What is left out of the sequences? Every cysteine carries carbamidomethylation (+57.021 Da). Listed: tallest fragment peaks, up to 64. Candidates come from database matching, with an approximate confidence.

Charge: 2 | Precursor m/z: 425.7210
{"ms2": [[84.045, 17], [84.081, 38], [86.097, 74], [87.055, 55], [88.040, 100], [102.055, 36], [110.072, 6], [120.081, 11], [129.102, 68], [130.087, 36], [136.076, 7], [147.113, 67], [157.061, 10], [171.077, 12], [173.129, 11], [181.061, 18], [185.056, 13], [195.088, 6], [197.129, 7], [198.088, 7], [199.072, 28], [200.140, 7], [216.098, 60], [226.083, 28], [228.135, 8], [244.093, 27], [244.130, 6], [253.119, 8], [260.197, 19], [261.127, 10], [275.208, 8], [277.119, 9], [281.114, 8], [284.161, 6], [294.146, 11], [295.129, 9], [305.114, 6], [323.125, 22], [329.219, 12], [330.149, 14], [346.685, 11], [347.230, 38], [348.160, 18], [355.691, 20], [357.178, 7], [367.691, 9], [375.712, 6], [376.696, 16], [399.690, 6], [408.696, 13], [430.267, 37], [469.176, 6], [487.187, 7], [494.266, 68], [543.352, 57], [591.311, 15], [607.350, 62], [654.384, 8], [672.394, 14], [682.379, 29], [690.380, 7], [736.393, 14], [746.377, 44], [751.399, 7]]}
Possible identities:
1) NELM[Oxidation]SIK | confident, 99%
Theoretical neutral mass: 849.4266 Da | Share of listed intensity explained: 62% | Bonds covered: 6 of 6 | Observed mass: 849.427 Da
Peaks accounted for: y1 = 147.113, y2 = 260.197, y3 = 347.230, y4 = 494.266, y5 = 607.350, y6 = 736.393, b2 = 244.093, b3 = 357.178, y1-H2O = 129.102, y1-NH3 = 130.087, y3-H2O = 329.219, y4-CH4SO = 430.267, y5-CH4SO = 543.352, y6-CH4SO = 672.394, b2-H2O = 226.083, b4-NH3 = 487.187, a1 = 87.055, a2 = 216.098, LM[Oxidation] internal = 261.127, LM[Oxidation]S-H2O internal = 330.149, LM[Oxidation]S internal = 348.160, imm(E-H2O) = 84.045, imm(K-NH3) = 84.081, imm(L/I) = 86.097, imm(E) = 102.055

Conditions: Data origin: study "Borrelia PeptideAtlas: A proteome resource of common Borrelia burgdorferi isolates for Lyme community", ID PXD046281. The sample material stems from Borreliella burgdorferi. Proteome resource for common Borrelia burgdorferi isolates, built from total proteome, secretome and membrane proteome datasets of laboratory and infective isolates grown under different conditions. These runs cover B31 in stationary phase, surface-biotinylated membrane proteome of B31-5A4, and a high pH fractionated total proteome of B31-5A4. Sample details: run type: fraction series; strain: B31-5A4; extract: total proteome, high pH reversed-phase fractionation; fraction: fraction 11.